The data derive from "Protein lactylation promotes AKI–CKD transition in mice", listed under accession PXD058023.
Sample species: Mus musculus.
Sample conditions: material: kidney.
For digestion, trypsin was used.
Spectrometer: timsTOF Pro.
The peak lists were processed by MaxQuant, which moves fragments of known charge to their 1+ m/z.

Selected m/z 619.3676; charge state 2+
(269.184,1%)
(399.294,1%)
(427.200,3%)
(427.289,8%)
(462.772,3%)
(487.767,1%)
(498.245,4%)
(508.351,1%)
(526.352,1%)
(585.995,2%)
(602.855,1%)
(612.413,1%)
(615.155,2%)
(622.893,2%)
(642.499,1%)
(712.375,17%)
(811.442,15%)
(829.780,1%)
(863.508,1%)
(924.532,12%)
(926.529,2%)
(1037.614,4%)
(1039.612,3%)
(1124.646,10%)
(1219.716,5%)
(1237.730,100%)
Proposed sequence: LSILVK[+86.0368]AHDR
How sure: 0.90
Modified residues: hydroxyisobutyrylation on K6; Calculated monoisotopic mass: 1236.7190 Da; Mass error: +1.3 ppm; Matched intensity: 89%; Bond coverage: 7 of 9; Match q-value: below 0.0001; Organism: Mus musculus; Neutral mass: 1236.721 Da
Labelled peaks:
  427.200 y3
  498.245 y4
  712.375 y5
  811.442 y6
  924.532 y7
  462.772 y7 2+
  1037.614 y8
  1124.646 y9
  427.289 b4
  526.352 b5
  508.351 b5-H2O
  399.294 a4
  1237.730 p